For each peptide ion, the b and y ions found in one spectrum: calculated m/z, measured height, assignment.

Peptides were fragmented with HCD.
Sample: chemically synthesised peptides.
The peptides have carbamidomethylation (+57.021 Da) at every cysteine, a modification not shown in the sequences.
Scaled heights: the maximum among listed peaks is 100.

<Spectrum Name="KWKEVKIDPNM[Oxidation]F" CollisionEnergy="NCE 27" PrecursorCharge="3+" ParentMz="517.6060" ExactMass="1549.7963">
<mz>166.0863 313.1216 315.1815 336.1974 400.2449 427.1646 443.2765 456.7869 514.3004 524.2173 562.8268 572.3191 619.8482 693.3659 711.8579 912.5665 1027.5935</mz>
<intensity>36 13 4 1 6 1 2 4 27 7 6 4 100 57 2 1 3</intensity>
<ion>"y1" "y2" "b2" "b5++" "b6++" "y3" "b3" "b7++" "b8++" "y4" "b9++" "b4" "b10++" "b11++" "y11++" "b7" "b8"</ion>
</Spectrum>

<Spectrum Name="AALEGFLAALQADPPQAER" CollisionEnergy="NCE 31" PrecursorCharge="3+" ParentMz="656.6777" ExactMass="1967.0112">
<mz>143.0815 175.1190 256.1656 300.6586 304.1616 349.1850 375.1987 385.2082 406.6985 503.2572 589.2980 600.3100 697.3628 702.3821 773.4192 812.3897 844.4564 883.4268 957.5404 1011.4854 1085.5990 1124.5695 1195.6066</mz>
<intensity>4 5 7 5 1 30 3 1 1 2 8 15 100 8 8 10 12 8 2 5 1 2 1</intensity>
<ion>"b2" "y1" "b3" "y5++" "y2" "y6++" "y3" "b4" "y7++" "y4" "b6" "y5" "y6" "b7" "b8" "y7" "b9" "y8" "b10" "y9" "b11" "y10" "y11"</ion>
</Spectrum>

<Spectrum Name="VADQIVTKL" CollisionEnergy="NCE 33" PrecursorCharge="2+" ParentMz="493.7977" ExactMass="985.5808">
<mz>132.1019 171.1128 260.1969 286.1397 351.2314 361.2445 408.7449 414.1983 460.3130 527.2824 573.3970 626.3508 701.4556 727.3985 816.4825 887.5197</mz>
<intensity>11 98 80 29 2 92 1 36 82 42 48 6 25 2 100 89</intensity>
<ion>"y1" "b2" "y2" "b3" "y6++" "y3" "y7++" "b4" "y4" "b5" "y5" "b6" "y6" "b7" "y7" "y8"</ion>
</Spectrum>

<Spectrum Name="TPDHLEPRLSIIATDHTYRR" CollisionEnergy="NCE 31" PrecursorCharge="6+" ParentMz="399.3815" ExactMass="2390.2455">
<mz>175.1190 244.8015 282.6425 283.1438 298.1692 316.8264 340.5054 366.6986 382.8683 424.2121 451.1936 474.7359 494.2834 510.2545 564.2776 566.7965 566.9848 573.7988 595.3311 623.3386 630.3408 647.6937</mz>
<intensity>25 5 2 1 7 3 2 94 2 20 2 53 3 100 2 21 11 7 4 1 3 2</intensity>
<ion>"y1" "y5+++" "b5++" "y6+++" "y4++" "y7+++" "y8+++" "y5++" "b10+++" "y6++" "b4" "y7++" "y3" "y8++" "b5" "y9++" "y14+++" "b10++" "y4" "y10++" "b11++" "y16+++"</ion>
</Spectrum>

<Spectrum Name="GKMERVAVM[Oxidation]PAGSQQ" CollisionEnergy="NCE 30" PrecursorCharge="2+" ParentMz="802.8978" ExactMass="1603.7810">
<mz>147.0764 186.1237 275.1350 362.1670 419.1885 490.2256 509.7623 558.2886 580.2980 587.2784 593.8072 602.3079 622.3179 665.8339 701.3763 729.8632 734.3138 772.4134 833.3822 871.4818 1018.5172 1159.5889 1186.6071 1243.6285 1288.6315 1330.6606 1419.6719 1458.7192</mz>
<intensity>22 10 19 7 10 5 15 4 5 100 14 8 10 11 11 16 17 21 4 53 93 5 17 13 2 10 3 3</intensity>
<ion>"y1" "b2" "y2" "y3" "y4" "y5" "b9++" "b10++" "y11++" "y6" "b11++" "b5" "b12++" "b13++" "b6" "b14++" "y7" "b7" "y8" "b8" "b9" "y11" "b11" "b12" "y12" "b13" "y13" "b14"</ion>
</Spectrum>

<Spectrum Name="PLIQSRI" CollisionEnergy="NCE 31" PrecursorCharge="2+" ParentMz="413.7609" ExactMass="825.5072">
<mz>132.1019 211.1441 324.2282 375.2350 503.2936 616.3777 729.4617</mz>
<intensity>2 33 2 7 58 100 58</intensity>
<ion>"y1" "b2" "b3" "y3" "y4" "y5" "y6"</ion>
</Spectrum>

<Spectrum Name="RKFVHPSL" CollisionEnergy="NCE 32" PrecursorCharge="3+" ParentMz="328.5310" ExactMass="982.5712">
<mz>110.0706 132.1019 216.6395 219.1339 266.1737 285.2033 316.1867 334.7032 383.2296 426.7456 432.2718 531.3401 668.3991</mz>
<intensity>65 21 2 12 1 12 12 100 4 1 9 13 28</intensity>
<ion>"imm. H" "y1" "b3++" "y2" "b4++" "b2" "y3" "b5++" "b6++" "b7++" "b3" "b4" "b5"</ion>
</Spectrum>

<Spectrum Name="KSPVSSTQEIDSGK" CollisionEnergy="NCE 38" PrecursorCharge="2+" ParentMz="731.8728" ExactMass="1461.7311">
<mz>147.1128 204.1343 216.1343 291.1663 406.1932 412.2554 519.2773 624.3093 630.3093 648.3199 667.8253 776.3785 815.4258 877.4261 944.4683 964.4582 1051.4902 1057.5524 1150.5586 1172.5793 1247.6113 1316.6328 1334.6434</mz>
<intensity>17 22 16 54 46 4 28 18 6 23 2 13 4 20 7 29 100 1 24 4 29 2 10</intensity>
<ion>"y1" "y2" "b2" "y3" "y4" "b4" "y5" "y12++" "b12++" "y6" "y13++" "y7" "b8" "y8" "b9" "y9" "y10" "b10" "y11" "b11" "y12" "b13" "y13"</ion>
</Spectrum>

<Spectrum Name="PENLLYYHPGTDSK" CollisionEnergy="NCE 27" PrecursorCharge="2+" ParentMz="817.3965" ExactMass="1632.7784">
<mz>147.1128 227.1026 234.1448 341.1456 454.2296 564.2797 567.3137 604.2937 704.3488 730.3770 741.3526 768.8701 904.4159 1030.4993 1067.4792 1180.5634 1293.6473 1400.6481 1407.6903 1536.7329</mz>
<intensity>3 26 21 44 42 4 27 100 23 19 39 6 44 34 92 55 7 20 19 4</intensity>
<ion>"y1" "b2" "y2" "b3" "b4" "b9++" "b5" "y6" "y12++" "b6" "y7" "y13++" "y8" "b8" "y9" "y10" "y11" "b12" "y12" "y13"</ion>
</Spectrum>

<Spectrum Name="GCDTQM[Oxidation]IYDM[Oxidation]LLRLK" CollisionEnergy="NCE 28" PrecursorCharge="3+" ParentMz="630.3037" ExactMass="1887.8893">
<mz>147.1128 218.0594 260.1969 333.0863 395.2544 416.2980 434.1340 452.7679 529.3820 534.2995 590.8416 642.4661 664.3593 709.2280 728.3885 778.9124 789.5015 822.3121 836.4258 904.5284 1067.5918 1180.6759</mz>
<intensity>3 29 2 7 2 4 3 2 3 5 4 2 10 1 11 32 4 1 100 4 5 2</intensity>
<ion>"y1" "b2" "y2" "b3" "y6++" "y3" "b4" "y7++" "y4" "y8++" "y9++" "y5" "y10++" "b6" "y11++" "y12++" "y6" "b7" "y13++" "y7" "y8" "y9"</ion>
</Spectrum>